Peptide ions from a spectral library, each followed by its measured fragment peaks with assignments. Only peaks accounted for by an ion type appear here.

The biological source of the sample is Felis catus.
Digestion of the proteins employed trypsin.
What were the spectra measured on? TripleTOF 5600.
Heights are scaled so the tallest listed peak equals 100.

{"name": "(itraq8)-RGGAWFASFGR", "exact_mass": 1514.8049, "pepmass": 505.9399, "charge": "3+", "mz_array": [158.09, 159.09, 175.12, 215.12, 219.11, 305.21, 362.18, 379.21, 416.74, 466.24, 490.27, 525.79, 537.28, 558.33, 569.31, 618.40, 629.37, 646.40, 684.34, 804.48, 815.44, 832.47], "intensity_array": [20, 100, 29, 23, 7, 13, 12, 10, 17, 41, 17, 12, 61, 26, 9, 18, 29, 10, 57, 17, 11, 22], "assignment": ["y1-NH3", "imm W", "y1", "y2-NH3", "int FA", "cleaved tag", "y3-NH3", "y3", "b5²⁺", "y4", "b6²⁺", "b7²⁺", "y5", "b3-NH3", "b8²⁺", "a4", "b4-NH3", "b4", "y6", "a5", "b5-NH3", "b5"]}
Estimated confidence: 0.99

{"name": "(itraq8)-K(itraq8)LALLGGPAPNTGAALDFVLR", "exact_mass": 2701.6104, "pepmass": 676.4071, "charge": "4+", "mz_array": [155.08, 159.08, 175.12, 184.11, 212.10, 216.10, 230.11, 263.10, 271.18, 283.14, 288.20, 295.14, 300.16, 305.21, 313.15, 370.24, 376.19, 387.27, 534.34, 649.37, 737.51, 762.45, 822.60, 833.49, 850.59, 893.63, 904.52, 921.63, 961.54, 1006.72, 1034.71, 1062.58, 1119.80, 1147.80, 1159.62, 1176.65, 1204.82, 1255.66, 1261.84, 1273.67, 1358.89, 1401.93, 1429.92], "intensity_array": [6, 6, 29, 10, 47, 7, 6, 9, 14, 6, 9, 18, 8, 10, 14, 6, 7, 11, 82, 59, 34, 50, 7, 61, 30, 13, 34, 100, 65, 19, 77, 29, 9, 30, 7, 9, 36, 8, 8, 8, 10, 22, 66], "assignment": ["int GP", "int TG", "y1", "int PN-CO", "int PN", "int NT", "int TGA", "int DF", "y2-NH3", "int APN", "y2", "int PNT-H2O", "int ALD", "cleaved tag", "int PNT", "y3-NH3", "int LDF", "y3", "y4", "y5", "b1", "y6", "a2", "y7", "b2", "a3", "y8", "b3", "y9", "a4", "b4", "y10", "a5", "b5", "y11-NH3", "y11", "b6", "y12-H2O", "b7", "y12", "b8", "a9", "b9"]}
Estimated confidence: 0.99

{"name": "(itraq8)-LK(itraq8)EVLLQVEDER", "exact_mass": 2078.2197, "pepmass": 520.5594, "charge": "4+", "mz_array": [175.12, 245.07, 286.15, 304.16, 305.21, 390.30, 418.29, 419.18, 548.23, 647.30, 758.34, 775.37, 850.59, 888.44, 951.63, 979.63, 1078.70, 1191.77], "intensity_array": [26, 6, 5, 79, 35, 8, 29, 10, 17, 28, 15, 9, 28, 14, 14, 100, 46, 19], "assignment": ["y1", "int ED", "y2-H2O", "y2", "cleaved tag", "a1", "b1", "y3", "y4", "y5", "y6-NH3", "y6", "b2", "y7", "a3", "b3", "b4", "b5"]}
Estimated confidence: 0.99